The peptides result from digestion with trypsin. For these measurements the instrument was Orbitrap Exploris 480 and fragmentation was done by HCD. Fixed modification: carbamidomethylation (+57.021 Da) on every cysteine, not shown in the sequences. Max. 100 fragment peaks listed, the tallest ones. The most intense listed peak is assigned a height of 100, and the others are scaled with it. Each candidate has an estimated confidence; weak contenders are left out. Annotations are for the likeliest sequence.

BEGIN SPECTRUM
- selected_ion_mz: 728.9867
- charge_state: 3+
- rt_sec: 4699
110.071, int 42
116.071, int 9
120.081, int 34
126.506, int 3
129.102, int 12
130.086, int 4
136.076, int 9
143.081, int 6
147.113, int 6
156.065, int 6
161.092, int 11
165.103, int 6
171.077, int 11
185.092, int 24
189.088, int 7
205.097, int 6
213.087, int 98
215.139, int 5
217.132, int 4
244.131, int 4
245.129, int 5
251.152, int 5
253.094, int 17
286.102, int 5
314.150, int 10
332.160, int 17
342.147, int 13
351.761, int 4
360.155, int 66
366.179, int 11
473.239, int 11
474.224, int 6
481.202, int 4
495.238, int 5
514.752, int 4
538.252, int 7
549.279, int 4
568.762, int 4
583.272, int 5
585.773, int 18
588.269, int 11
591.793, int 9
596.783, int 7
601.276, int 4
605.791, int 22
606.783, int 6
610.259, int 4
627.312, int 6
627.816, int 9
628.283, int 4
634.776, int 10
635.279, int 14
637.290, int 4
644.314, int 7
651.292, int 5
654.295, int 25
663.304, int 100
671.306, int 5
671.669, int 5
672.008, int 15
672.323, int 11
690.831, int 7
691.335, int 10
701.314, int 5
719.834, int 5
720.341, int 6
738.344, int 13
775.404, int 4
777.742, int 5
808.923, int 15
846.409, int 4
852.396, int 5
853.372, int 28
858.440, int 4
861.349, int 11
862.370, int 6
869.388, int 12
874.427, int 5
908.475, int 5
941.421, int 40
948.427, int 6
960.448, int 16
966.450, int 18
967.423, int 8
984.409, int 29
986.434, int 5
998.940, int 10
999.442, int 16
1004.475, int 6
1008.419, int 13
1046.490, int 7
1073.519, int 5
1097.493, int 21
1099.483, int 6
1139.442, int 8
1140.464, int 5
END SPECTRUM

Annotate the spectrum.
120.081 → immonium F
129.102 → y(1)-H2O
130.086 → y(1)-NH3
136.076 → immonium Y
147.113 → y(1)
161.092 → a(2)
171.077 → b(2)-H2O
189.088 → b(2)
244.131 → y(2)-H2O
286.102 → b(3)-H2O
514.752 → b(9)-H2O 2+
538.252 → y(4)
654.295 → b(6)-H2O
701.314 → y(5)
861.349 → y(6)
941.421 → y(14) 2+
998.940 → y(15) 2+
999.442 → y(15) 2+ isotope
1008.419 → y(7)
1046.490 → b(9)

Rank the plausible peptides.
STDPDRFQVMFCYFEDK
How sure: 0.99

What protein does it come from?
Phosphatidylinositol 4-kinase alpha (Pi4ka, E9Q3L2), residues 910 to 926.

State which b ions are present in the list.
b2 and b9.